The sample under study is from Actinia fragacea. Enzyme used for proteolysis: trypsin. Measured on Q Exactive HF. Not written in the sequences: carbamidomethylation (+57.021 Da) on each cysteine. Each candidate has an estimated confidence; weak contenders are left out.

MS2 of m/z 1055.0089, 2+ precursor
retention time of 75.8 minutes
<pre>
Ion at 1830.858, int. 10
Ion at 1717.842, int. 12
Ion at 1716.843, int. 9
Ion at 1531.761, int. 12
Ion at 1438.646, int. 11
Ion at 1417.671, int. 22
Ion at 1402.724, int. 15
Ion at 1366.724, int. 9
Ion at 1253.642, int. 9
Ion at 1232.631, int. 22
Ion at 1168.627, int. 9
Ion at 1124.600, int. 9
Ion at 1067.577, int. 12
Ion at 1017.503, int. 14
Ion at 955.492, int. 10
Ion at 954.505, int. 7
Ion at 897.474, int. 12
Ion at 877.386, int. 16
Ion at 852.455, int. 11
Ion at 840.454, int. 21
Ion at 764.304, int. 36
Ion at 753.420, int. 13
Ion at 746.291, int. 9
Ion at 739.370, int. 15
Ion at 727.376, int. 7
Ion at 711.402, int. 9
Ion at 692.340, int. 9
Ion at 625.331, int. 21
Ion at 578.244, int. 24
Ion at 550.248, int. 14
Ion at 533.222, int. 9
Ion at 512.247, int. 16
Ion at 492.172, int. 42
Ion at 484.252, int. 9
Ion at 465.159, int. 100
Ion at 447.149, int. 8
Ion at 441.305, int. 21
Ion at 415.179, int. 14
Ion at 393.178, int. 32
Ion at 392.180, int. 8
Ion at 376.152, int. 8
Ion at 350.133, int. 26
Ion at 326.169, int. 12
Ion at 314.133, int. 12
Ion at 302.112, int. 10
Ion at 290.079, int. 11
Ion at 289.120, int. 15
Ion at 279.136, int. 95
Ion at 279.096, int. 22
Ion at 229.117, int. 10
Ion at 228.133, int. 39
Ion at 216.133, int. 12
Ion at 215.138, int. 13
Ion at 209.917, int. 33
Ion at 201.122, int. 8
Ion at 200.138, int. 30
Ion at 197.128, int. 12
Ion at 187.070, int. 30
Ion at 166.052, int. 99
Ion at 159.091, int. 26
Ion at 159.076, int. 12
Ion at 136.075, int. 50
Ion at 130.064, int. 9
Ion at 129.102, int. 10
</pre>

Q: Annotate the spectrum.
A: 136.075 immonium Y; 159.076 a2+; 159.091 immonium W; 166.052 y1+; 187.070 b2+; 200.138 IN-CO internal; 201.122 IS internal; 215.138 y2-CH4SO+; 216.133 SK internal; 228.133 IN internal; 229.117 DI internal; 279.096 YD internal; 279.136 y2+; 302.112 DW internal; 326.169 PLD internal; 350.133 b3+; 376.152 y3-NH3+; 392.180 YDI internal; 393.178 y3+; 415.179 DIEG internal; 447.149 b4-H2O+; 465.159 b4+; 512.247 PLDW internal; 550.248 a5+; 578.244 b5+; 625.331 PLDWI internal; 692.340 y5+; 739.370 PLDWIN internal; 746.291 b7-H2O+; 764.304 b7+; 877.386 b8+; 1017.503 y8+; 1168.627 y10-CH4SO+; 1232.631 y10+; 1402.724 y12+; 1417.671 b13+; 1531.761 y13+; 1716.843 b15+; 1717.842 b15+ isotope

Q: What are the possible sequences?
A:
  DAYDIEGISKPLDWINIM(ox) [0.99]

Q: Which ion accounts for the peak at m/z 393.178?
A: The ion at m/z 393.178 is y3+, corresponding to the last 3 residues (NIM), charge 1+.

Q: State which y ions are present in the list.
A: y1, y2, y3, y5, y8, y10, y12 and y13.